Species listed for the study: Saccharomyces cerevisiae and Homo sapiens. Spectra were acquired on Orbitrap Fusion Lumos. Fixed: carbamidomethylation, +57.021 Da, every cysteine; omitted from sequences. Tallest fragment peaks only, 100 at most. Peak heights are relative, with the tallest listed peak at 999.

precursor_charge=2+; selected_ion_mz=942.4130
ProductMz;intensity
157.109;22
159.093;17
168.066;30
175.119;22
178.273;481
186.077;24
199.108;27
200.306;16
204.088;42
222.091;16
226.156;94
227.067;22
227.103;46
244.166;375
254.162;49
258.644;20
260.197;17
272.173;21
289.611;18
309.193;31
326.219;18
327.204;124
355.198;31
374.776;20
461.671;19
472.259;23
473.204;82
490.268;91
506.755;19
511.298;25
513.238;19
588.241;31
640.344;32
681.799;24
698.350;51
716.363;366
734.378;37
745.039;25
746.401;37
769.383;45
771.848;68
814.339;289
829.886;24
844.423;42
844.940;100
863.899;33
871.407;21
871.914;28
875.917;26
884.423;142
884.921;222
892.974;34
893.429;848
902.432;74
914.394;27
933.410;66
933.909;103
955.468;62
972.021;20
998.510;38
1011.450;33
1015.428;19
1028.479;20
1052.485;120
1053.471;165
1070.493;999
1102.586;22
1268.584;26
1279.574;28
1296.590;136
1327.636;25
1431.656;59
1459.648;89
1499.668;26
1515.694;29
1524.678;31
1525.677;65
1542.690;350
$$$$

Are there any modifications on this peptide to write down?
Yes. Reportable: phosphorylation on T12.

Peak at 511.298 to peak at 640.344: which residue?
Difference 129.046, in line with glutamate (E) (residue mass 129.043).

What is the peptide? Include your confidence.
1. RPKEEEWDPEYT(ph)PK (prob. 0.99)

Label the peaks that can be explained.
1070.493 b8, 893.429 prec-H3PO4^2, 244.166 y2, 716.363 y6-H3PO4, 1542.690 b12-H3PO4, 814.339 y6, 1053.471 b8-NH3, 1296.590 b10, 327.204 y3-H3PO4, 1052.485 b8-H2O, 933.909 prec-NH3^2, 226.156 y2-H2O, 490.268 y4-H3PO4, 1459.648 b11, 771.848 b12-H3PO4^2, 933.410 prec-H2O^2, 955.468 b7, 1431.656 a11, 254.162 b2, 227.103 PE internal, 769.383 b6, 640.344 b5, 355.198 PKE internal, 588.241 y4, 1279.574 b10-NH3, 199.108 PE-CO internal, 1268.584 a10, 511.298 b4, 159.093 W immonium

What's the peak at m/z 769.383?
The peak at m/z 769.383 is assigned to b6, which represents the first 6 residues (RPKEEE), charge 1+.